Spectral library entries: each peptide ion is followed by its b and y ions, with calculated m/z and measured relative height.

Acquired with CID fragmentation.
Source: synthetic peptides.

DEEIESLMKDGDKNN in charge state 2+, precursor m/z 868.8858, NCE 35
245.077	3 "b2+"
374.119	36 "b3+"
375.199	14 "y3+"
461.208	2 "y8++"
487.203	14 "b4+"
490.226	2 "y4+"
538.252	3 "b9++"
547.247	20 "y5+"
561.266	3 "y10++"
595.766	1 "b10++"
616.246	15 "b5+"
624.277	4 "b11++"
625.788	5 "y11++"
662.274	20 "y6+"
681.790	25 "b12++"
703.278	11 "b6+"
745.838	19 "b13++"
746.851	22 "y13++"
790.369	35 "y7+"
802.859	100 "b14++"
811.372	48 "y14++"
816.362	15 "b7+"
921.409	38 "y8+"
947.403	12 "b8+"
1034.494	19 "y9+"
1075.498	3 "b9+"
1121.526	51 "y10+"
1190.525	38 "b10+"
1247.546	5 "b11+"
1250.568	28 "y11+"
1362.573	33 "b12+"
1363.652	19 "y12+"
1490.668	14 "b13+"
1492.695	2 "y13+"

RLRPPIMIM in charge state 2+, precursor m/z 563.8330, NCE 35
262.177	3 "b4++"
263.142	9 "y2+"
270.192	9 "b2+"
367.245	20 "b6++"
394.183	3 "y3+"
426.294	31 "b3+"
432.765	100 "b7++"
485.782	3 "y8++"
489.307	91 "b8++"
507.267	23 "y4+"
523.346	49 "b4+"
701.372	63 "y6+"
733.483	6 "b6+"
857.474	6 "y7+"
864.524	9 "b7+"
970.558	17 "y8+"
977.608	9 "b8+"

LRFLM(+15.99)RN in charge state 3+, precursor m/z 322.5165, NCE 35
133.061	5 "y1+"
209.134	5 "b3++"
218.602	7 "y3++"
265.676	10 "b4++"
270.192	15 "b2+"
275.144	10 "y4++"
289.162	29 "y2+"
339.194	10 "b5++"
348.679	24 "y5++"
417.261	63 "b3+"
426.729	100 "y6++"
436.197	95 "y3+"
530.345	10 "b4+"

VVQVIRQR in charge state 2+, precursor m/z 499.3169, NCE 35
175.119	69 "y1+"
199.144	33 "b2+"
286.685	19 "y4++"
303.178	81 "y2+"
327.203	89 "b3+"
336.219	22 "y5++"
400.248	100 "y6++"
412.261	8 "b7++"
426.271	28 "b4+"
449.783	69 "y7++"
459.279	28 "y3+"
539.355	11 "b5+"
572.363	31 "y4+"
671.431	25 "y5+"
695.456	53 "b6+"
799.490	19 "y6+"
823.515	61 "b7+"

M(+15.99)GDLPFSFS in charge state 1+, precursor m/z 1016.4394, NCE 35
320.091	2 "b3+"
433.175	4 "b4+"
530.228	3 "b5+"
584.271	85 "y5+"
677.296	12 "b6+"
697.356	13 "y6+"
764.328	18 "b7+"
812.383	12 "y7+"
869.404	2 "y8+"
911.397	100 "b8+"

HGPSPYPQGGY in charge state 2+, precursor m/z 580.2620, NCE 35
182.081	5 "y1+"
239.103	3 "y2+"
296.124	6 "y3+"
379.172	11 "b4+"
424.183	2 "y4+"
461.214	6 "b9++"
476.225	2 "b5+"
489.725	22 "b10++"
521.235	87 "y5+"
639.289	100 "b6+"
684.299	4 "y6+"
736.341	3 "b7+"
781.352	13 "y7+"
864.400	24 "b8+"
921.421	8 "b9+"
978.443	14 "b10+"

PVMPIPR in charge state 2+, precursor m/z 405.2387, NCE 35
197.128	59 "b2+"
272.172	3 "y2+"
307.178	11 "y5++"
328.169	39 "b3+"
385.256	1 "y3+"
482.309	97 "y4+"
538.306	2 "b5+"
613.349	100 "y5+"
712.417	6 "y6+"

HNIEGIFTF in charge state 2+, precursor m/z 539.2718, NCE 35
166.086	12 "y1+"
267.134	16 "y2+"
365.193	2 "b3+"
406.208	5 "b7++"
414.202	70 "y3+"
456.732	63 "b8++"
494.236	5 "b4+"
527.286	3 "y4+"
584.308	3 "y5+"
664.341	100 "b6+"
713.350	2 "y6+"
811.410	28 "b7+"
912.457	31 "b8+"

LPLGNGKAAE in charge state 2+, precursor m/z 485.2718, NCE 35
148.060	4 "y1+"
211.144	12 "b2+"
219.098	2 "y2+"
324.228	4 "b3+"
376.227	2 "b8++"
380.203	9 "y8++"
381.250	2 "b4+"
411.745	12 "b9++"
418.230	2 "y4+"
428.730	100 "y9++"
475.251	33 "y5+"
495.293	2 "b5+"
552.314	1 "b6+"
589.294	6 "y6+"
646.315	22 "y7+"
680.409	4 "b7+"
751.446	3 "b8+"
759.400	23 "y8+"
822.483	9 "b9+"
856.452	5 "y9+"

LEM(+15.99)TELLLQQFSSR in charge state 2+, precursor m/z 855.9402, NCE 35
262.151	7 "y2+"
349.183	23 "y3+"
390.169	3 "b3+"
491.217	5 "b4+"
496.251	37 "y4+"
620.260	15 "b5+"
624.310	63 "y5+"
733.344	25 "b6+"
734.877	17 "y12++"
752.369	100 "y6+"
799.398	3 "y13++"
846.428	55 "b7+"
865.453	86 "y7+"
959.512	62 "b8+"
978.537	58 "y8+"
1087.570	34 "b9+"
1091.621	48 "y9+"
1215.629	27 "b10+"
1220.663	7 "y10+"
1321.711	9 "y11+"
1362.697	35 "b11+"
1449.729	17 "b12+"
1468.746	1 "y12+"
1536.761	2 "b13+"